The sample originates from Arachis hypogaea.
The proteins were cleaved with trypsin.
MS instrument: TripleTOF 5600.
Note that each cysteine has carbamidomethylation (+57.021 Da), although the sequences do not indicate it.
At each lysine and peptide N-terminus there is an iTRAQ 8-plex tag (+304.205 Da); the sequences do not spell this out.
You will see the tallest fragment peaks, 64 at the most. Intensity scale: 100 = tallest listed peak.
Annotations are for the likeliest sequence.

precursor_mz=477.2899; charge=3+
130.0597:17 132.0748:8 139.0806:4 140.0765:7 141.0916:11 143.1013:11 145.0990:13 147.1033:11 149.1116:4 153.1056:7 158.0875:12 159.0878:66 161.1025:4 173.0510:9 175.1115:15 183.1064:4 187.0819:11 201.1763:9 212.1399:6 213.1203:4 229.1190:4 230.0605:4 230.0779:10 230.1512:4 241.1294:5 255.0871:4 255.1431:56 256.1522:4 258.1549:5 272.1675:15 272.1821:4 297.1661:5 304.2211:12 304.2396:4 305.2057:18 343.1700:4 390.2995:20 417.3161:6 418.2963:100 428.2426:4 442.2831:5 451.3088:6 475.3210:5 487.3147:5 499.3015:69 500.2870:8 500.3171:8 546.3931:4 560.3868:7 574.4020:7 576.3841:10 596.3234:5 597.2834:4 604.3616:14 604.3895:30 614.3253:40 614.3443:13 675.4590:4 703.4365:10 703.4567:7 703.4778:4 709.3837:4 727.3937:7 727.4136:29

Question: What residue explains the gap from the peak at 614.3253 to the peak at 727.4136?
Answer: The residue matching the gap of 113.0883 is leucine or isoleucine (L/I), residue mass 113.0841.

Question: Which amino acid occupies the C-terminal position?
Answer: The residue is arginine (R).

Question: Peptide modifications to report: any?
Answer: No, nothing to report.

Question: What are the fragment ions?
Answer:
- 229.12: internal LD
- 230.08: internal DGG
- 255.14: y2-NH3
- 272.17: y2
- 390.30: a1
- 418.30: b1
- 442.28: y4
- 499.30: y5
- 576.38: a2
- 596.32: y6-H2O
- 614.33: y6
- 675.46: a3
- 703.44: b3
- 727.41: y7

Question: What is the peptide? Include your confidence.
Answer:
  IWVLDGGLPR (0.99)

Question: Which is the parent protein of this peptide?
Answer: Sulfurtransferase (Ahy_B08g090687, A0A444Y0H7), residues 190 to 199 (other genes whose proteins hold it: 1).